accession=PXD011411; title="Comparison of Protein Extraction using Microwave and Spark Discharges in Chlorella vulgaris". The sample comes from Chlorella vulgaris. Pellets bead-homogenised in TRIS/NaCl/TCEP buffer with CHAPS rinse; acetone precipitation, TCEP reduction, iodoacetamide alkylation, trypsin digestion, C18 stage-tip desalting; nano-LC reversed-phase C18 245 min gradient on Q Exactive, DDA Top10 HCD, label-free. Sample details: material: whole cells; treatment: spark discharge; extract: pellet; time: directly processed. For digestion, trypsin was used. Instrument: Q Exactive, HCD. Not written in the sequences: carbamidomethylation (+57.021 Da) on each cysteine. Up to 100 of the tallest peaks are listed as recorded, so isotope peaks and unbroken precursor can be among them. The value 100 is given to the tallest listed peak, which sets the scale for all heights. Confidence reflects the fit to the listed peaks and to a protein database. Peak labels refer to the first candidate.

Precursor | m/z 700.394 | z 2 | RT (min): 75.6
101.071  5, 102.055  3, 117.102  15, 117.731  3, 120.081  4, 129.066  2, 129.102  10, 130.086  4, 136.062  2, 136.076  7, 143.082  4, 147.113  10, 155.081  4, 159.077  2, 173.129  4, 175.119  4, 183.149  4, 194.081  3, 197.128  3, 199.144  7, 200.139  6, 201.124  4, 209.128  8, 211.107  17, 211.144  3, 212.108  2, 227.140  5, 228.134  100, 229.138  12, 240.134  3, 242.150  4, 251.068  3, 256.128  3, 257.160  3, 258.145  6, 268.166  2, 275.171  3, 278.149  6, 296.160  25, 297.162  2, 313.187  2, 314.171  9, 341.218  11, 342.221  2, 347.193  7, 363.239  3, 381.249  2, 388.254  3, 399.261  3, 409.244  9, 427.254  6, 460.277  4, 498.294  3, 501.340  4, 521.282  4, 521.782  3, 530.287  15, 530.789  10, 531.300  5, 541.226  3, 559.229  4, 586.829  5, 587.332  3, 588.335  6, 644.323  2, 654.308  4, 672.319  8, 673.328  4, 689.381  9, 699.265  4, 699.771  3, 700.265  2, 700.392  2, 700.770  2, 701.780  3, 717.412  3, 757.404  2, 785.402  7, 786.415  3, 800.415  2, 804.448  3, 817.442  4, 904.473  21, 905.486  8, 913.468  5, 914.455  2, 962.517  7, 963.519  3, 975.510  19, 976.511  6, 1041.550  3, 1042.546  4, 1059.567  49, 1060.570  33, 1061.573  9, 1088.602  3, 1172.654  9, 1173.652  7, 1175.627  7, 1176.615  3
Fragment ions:
147.11,y1
275.17,y2
388.25,y3
501.34,y4
717.41,y6
804.45,y7
962.52,y9
1059.57,y10
530.29,y10(2+)
1172.65,y11
586.83,y11(2+)
228.13,b2
341.22,b3
129.10,y1-H2O
130.09,y1-NH3
257.16,y2-H2O
258.15,y2-NH3
1041.55,y10-H2O
1042.55,y10-NH3
521.28,y10-H2O(2+)
211.11,b2-NH3
200.14,a2
700.39,prec(2+)
155.08,int(PG)
159.08,int(GT)
183.15,int(LP-CO)
211.14,int(LP)
242.15,int(QL)
256.13,int(PGT)
268.17,int(LPG)
101.07,Imm-Q
102.06,Imm-E
229.14,b2 isotope
342.22,b3 isotope
521.78,y10-H2O(2+) isotope
530.79,y10(2+) isotope
587.33,y11(2+) isotope
963.52,y9 isotope
1060.57,y10 isotope
1061.57,y10 2nd isotope
1173.65,y11 isotope
Assignment: VQLPGTSSELLQK
Confidence: 99%
Formula: C61H106N16O21; Theoretical neutral mass: 1398.7718 Da; Intensity explained: 55%; Bonds covered: 9 of 12; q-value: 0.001; Organism: Chlorella vulgaris; Measured neutral mass: 1398.773 Da; Residues whose order the peaks leave open: V1-Q2, G5-T6, S8-E9